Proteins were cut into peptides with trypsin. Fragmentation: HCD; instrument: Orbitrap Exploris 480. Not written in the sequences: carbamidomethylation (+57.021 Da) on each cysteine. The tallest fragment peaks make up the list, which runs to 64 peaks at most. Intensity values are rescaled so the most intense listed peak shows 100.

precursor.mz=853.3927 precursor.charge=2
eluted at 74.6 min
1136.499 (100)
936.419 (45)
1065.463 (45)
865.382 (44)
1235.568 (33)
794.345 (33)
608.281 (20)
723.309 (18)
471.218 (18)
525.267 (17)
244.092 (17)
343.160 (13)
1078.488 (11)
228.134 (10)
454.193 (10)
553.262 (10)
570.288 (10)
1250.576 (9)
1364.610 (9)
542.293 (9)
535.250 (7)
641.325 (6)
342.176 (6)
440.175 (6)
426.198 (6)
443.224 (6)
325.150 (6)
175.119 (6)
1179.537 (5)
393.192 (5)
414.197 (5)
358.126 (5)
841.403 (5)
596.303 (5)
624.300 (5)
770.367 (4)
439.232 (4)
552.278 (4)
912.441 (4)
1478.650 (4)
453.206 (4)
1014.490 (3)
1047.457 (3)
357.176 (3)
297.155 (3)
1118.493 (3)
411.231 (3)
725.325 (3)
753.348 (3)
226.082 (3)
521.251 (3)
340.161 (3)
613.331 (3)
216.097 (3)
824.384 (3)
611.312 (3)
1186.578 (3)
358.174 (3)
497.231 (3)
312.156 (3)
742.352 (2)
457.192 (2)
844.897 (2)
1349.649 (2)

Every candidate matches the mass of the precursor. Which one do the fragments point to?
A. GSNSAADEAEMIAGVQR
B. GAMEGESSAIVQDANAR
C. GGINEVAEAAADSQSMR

Pick C, GGINEVAEAAADSQSMR. Count of matched b and y ions: 2 for A, 1 for B and 21 for C.

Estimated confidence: 0.99
Peak annotations: {"y11": 1136.499, "y9": 936.419, "y10": 1065.463, "y8": 865.382, "y12": 1235.568, "y7": 794.345, "y5": 608.281, "y6": 723.309, "b5": 471.218, "internal NE": 244.092, "internal NEV": 343.160, "b3": 228.134, "b5-NH3": 454.193, "b6-NH3": 553.262, "b6": 570.288, "y13": 1364.610, "a6": 542.293, "b7": 641.325, "b4": 342.176, "a5": 443.224, "b4-NH3": 325.150, "y1": 175.119, "y3": 393.192, "internal GINE": 414.197, "b9": 841.403, "b7-NH3": 624.300, "b8": 770.367, "b6-H2O": 552.278, "b10": 912.441, "y14": 1478.650, "b5-H2O": 453.206, "y10-H2O": 1047.457, "internal INE": 357.176, "y11-H2O": 1118.493, "internal NE-H2O": 226.082, "y4": 521.251, "a7": 613.331, "b9-NH3": 824.384}
Likely also present: GTGAAVATPM(ox)LQDMAEK (2+), giving b3 216.097, b5 358.174, y9 1078.488, y10 1179.537, y11 1250.576, y12 1349.649